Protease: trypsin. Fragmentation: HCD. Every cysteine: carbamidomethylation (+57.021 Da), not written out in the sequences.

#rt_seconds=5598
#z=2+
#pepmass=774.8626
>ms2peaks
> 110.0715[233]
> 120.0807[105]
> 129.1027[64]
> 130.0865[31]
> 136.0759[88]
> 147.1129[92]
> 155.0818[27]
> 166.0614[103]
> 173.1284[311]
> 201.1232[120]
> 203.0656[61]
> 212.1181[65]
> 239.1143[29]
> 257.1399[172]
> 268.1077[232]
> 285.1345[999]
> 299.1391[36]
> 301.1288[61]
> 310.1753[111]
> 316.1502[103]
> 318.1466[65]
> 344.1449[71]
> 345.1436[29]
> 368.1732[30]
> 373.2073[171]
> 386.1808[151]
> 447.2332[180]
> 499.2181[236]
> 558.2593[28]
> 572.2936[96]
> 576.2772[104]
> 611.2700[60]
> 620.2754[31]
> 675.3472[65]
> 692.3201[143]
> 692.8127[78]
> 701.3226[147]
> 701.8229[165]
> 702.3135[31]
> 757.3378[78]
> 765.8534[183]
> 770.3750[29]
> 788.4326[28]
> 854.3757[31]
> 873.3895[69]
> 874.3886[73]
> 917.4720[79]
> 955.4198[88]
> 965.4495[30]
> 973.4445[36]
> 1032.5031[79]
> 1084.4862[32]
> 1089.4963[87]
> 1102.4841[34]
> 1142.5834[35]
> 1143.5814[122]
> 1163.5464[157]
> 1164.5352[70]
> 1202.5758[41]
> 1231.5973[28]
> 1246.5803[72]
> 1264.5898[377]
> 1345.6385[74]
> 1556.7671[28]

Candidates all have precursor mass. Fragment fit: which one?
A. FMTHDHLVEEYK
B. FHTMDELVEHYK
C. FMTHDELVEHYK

Answer: B, FHTMDELVEHYK. Matched b and y ions per candidate: 6 for A, 17 for B and 13 for C.

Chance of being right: 99%
Peaks accounted for: [(110.07, "Imm-H"), (120.08, "Imm-F"), (129.10, "y(1)-H2O+"), (130.09, "y(1)-NH3+"), (136.08, "Imm-Y"), (147.11, "y(1)+"), (239.11, "HT internal"), (257.14, "a(2)+"), (285.13, "b(2)+"), (301.13, "HY internal"), (310.18, "y(2)+"), (368.17, "b(3)-H2O+"), (386.18, "b(3)+"), (447.23, "y(3)+"), (499.22, "b(4)-H2O+"), (558.26, "y(4)-H2O+"), (576.28, "y(4)+"), (611.27, "b(10)-H2O++"), (620.28, "b(10)++"), (675.35, "y(5)+"), (692.32, "y(11)-H2O++"), (692.81, "b(11)-H2O++"), (701.32, "y(11)++"), (701.82, "y(11)++ isotope"), (765.85, "precursor-H2O++"), (788.43, "y(6)+"), (874.39, "b(7)+"), (917.47, "y(7)+"), (955.42, "b(8)-H2O+"), (973.44, "b(8)+"), (1032.50, "y(8)+"), (1084.49, "b(9)-H2O+"), (1102.48, "b(9)+"), (1163.55, "y(9)+"), (1246.58, "y(10)-H2O+"), (1264.59, "y(10)+")]